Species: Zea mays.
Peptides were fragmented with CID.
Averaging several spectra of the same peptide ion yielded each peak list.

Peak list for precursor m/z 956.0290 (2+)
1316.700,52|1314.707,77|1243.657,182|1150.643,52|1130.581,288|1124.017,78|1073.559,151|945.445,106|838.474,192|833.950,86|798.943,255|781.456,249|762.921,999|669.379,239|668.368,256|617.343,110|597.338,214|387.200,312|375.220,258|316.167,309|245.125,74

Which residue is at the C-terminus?
K (lysine).

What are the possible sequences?
* LMAAPLALGDVEIEIIDK, 99%

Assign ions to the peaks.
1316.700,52 unassigned|1314.707,77 y12|1243.657,182 y11|1150.643,52 unassigned|1130.581,288 y10|1124.017,78 unassigned|1073.559,151 y9|945.445,106 unassigned|838.474,192 b9|833.950,86 y16^2+|798.943,255 unassigned|781.456,249 b8|762.921,999 y14^2+|669.379,239 unassigned|668.368,256 b7|617.343,110 y5|597.338,214 b6|387.200,312 b4|375.220,258 y3|316.167,309 b3|245.125,74 b2